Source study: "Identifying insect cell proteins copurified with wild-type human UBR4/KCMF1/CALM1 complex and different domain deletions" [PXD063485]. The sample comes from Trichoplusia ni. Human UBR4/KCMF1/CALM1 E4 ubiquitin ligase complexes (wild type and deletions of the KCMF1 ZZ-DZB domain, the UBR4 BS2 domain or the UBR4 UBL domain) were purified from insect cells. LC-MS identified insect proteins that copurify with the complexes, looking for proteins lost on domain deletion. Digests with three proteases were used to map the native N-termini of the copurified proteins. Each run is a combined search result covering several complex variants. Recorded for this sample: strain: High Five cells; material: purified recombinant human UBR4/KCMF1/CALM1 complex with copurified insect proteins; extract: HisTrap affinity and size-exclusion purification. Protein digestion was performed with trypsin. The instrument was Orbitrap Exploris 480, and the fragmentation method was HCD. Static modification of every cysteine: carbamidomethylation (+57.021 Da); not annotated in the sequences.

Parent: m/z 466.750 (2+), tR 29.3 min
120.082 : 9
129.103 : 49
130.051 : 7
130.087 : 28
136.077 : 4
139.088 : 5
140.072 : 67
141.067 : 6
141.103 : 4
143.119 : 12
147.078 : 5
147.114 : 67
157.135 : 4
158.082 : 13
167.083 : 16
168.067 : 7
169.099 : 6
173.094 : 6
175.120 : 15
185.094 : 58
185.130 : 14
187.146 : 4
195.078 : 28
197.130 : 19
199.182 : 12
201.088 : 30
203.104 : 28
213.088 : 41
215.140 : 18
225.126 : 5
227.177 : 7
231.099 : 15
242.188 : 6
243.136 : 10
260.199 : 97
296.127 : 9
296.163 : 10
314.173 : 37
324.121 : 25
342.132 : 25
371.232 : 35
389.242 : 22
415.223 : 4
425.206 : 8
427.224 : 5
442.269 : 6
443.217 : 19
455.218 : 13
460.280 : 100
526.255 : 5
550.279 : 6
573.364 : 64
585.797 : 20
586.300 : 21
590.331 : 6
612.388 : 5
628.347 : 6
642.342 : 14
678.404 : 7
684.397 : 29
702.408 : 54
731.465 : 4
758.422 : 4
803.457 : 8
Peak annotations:
147.114,y1+
260.199,y2+
389.242,y3+
460.280,y4+
573.364,y5+
702.408,y6+
803.457,y7+
231.099,b2+
129.103,y1-H2O+
130.087,y1-NH3+
242.188,y2-H2O+
371.232,y3-H2O+
442.269,y4-H2O+
684.397,y6-H2O+
213.088,b2-H2O+
342.132,b3-H2O+
455.218,b4-H2O+
526.255,b5-H2O+
203.104,a2+
157.135,internal-LA-CO
173.094,internal-AE-CO
185.130,internal-LA
201.088,internal-AE
215.140,internal-EL-CO
225.126,internal-EL-H2O
243.136,internal-EL
296.163,internal-ELA-H2O
314.173,internal-ELA
415.223,internal-TELA
443.217,internal-ELAE
Match: ETELAEIK
Assignment confidence: 99%
Molecular formula: C40H69N9O16
Monoisotopic mass: 931.4862 Da
Protein: Ribosome-binding protein 1-like isoform X1 (LOC113504836, A0A7E5WSG9)
Species: Trichoplusia ni
Observed mass: 931.485 Da